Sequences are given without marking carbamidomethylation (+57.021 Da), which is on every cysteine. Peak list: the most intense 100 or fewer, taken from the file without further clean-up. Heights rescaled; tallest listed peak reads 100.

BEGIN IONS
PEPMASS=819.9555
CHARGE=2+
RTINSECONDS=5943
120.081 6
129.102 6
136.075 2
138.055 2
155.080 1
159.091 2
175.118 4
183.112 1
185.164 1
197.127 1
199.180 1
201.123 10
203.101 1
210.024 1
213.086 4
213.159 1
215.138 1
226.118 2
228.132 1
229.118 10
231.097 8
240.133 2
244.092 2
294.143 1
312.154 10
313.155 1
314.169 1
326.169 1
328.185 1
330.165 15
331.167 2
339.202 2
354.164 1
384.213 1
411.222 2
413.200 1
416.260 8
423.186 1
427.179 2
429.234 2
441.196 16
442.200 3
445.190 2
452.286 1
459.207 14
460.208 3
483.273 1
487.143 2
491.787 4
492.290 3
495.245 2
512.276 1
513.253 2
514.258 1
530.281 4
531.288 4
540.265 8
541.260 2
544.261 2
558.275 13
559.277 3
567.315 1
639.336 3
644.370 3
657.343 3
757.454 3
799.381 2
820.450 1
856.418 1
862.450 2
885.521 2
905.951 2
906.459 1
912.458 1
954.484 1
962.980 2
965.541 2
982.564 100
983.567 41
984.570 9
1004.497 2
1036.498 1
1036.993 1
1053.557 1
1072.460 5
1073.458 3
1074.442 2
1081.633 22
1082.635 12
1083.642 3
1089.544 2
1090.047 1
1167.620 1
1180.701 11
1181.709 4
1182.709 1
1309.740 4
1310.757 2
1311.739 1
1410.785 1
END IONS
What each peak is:
y1	175.118
internal VP	197.127
a2	201.123
internal TE-CO	203.101
internal TE-H2O	213.086
internal LT	215.138
internal PQ	226.118
b2	229.118
internal TE	231.097
internal DQ	244.092
b3-H2O	312.154
b3-H2O isotope	313.155
internal EVV	328.185
b3	330.165
b3 isotope	331.167
internal PQL	339.202
y3	416.260
internal TEVV	429.234
b4-H2O	441.196
b4-H2O isotope	442.200
internal PQLL	452.286
b4	459.207
b4 isotope	460.208
y8-NH3++	483.273
y8++	491.787
y8++ isotope	492.290
a5	530.281
y4	531.288
b5-H2O	540.265
b5	558.275
b5 isotope	559.277
internal PQLLD	567.315
b6-H2O	639.336
y5	644.370
b6	657.343
y6	757.454
y7	885.521
y8-NH3	965.541
y8	982.564
y8 isotope	983.567
y8 2nd isotope	984.570
y9	1081.633
y9 isotope	1082.635
y9 2nd isotope	1083.642
y10	1180.701
y10 isotope	1181.709
y10 2nd isotope	1182.709
y11	1309.740
y12	1410.785
Putative peptide: N[+0.9840]LTEVVPQLLDQLR - 99%
PTMs: deamidation on N1
Molecular formula: C72H123N19O24
Mass error: -1.5 ppm
Matched intensity: 81%
Backbone bonds with an ion: 11 of 13
Protein's organism: Homo sapiens
Stretches of unproven order: N1-L2, Q12-L13

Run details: The sample material stems from Homo sapiens. Experimental condition: material: lung tissue; clinical group: adjacent non-malignant lung tissue; method: nanoLC-MS/MS, Q Exactive Plus, data-dependent, label-free. Protein digestion was performed with trypsin. Dissociation method: HCD.